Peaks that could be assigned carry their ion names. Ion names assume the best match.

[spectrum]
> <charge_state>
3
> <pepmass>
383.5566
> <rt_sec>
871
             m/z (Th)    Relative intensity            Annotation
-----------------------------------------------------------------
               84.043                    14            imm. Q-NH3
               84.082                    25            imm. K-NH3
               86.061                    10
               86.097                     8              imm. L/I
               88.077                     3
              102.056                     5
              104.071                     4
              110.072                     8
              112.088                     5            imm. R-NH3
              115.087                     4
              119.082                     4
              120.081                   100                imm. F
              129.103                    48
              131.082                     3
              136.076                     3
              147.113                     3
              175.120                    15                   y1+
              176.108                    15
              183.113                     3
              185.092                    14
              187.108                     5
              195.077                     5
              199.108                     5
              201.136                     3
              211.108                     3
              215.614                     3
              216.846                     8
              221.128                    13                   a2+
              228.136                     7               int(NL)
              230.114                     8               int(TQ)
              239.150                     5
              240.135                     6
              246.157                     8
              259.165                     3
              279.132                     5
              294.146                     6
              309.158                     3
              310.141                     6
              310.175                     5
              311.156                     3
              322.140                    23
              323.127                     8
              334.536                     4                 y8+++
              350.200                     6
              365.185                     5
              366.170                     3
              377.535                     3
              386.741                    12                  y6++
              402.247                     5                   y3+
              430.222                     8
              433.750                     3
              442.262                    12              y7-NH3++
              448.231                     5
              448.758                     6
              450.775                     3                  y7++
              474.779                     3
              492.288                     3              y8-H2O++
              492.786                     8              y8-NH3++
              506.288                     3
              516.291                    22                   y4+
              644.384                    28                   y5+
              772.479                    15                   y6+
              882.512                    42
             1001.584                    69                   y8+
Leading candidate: FTQKKNLNR (confidence 99%)
Chemical formula: C50H85N17O14
Calculated mass: 1147.6462 Da
Precursor error: +1.5 ppm
Share of listed intensity explained: 53%
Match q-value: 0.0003
Species: Homo sapiens
Observed mass: 1147.648 Da
Stretches of unproven order: L7-N8

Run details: The sample is from Homo sapiens. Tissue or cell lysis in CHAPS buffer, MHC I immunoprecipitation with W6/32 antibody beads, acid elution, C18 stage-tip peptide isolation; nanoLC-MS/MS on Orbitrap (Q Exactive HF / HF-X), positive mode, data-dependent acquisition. The sample: extract: MHC class I immunoprecipitated peptides. The workflow contained no protease digestion step.